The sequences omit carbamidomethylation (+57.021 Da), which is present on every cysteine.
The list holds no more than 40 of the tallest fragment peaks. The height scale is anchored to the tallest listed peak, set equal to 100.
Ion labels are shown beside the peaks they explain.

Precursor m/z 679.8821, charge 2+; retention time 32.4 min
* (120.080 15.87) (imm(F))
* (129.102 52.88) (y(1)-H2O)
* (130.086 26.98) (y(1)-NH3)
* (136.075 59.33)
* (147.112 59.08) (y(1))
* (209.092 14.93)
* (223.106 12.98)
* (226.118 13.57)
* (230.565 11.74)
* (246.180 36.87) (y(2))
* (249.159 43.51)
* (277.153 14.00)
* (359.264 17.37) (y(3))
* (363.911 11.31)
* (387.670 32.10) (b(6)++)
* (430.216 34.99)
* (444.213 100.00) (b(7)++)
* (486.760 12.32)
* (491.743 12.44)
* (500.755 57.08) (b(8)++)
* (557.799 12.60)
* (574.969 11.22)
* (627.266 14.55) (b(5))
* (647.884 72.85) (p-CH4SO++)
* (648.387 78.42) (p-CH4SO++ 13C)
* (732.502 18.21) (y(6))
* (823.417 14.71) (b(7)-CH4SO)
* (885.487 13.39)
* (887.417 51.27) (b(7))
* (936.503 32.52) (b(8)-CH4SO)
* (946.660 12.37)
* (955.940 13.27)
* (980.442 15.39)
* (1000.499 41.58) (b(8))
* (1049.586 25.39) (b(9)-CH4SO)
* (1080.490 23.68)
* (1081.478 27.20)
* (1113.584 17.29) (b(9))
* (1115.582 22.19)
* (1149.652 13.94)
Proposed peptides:
#1 M(+15.99)RHADFLILVK - 99%
PTMs: oxidation on M1
Formula: C62H103N17O15S
Calculated monoisotopic mass: 1357.7540 Da
Species: Flavobacterium johnsoniae
Stretches of unproven order: M1-D5

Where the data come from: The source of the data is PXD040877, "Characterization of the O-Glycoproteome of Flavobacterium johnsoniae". Sample organism: Flavobacterium johnsoniae UW101. Conditions of this sample: strain: UW101; extract: SDS-PAGE gel bands, trypsin digest. Digested with trypsin. The spectra were recorded on Orbitrap Fusion Lumos.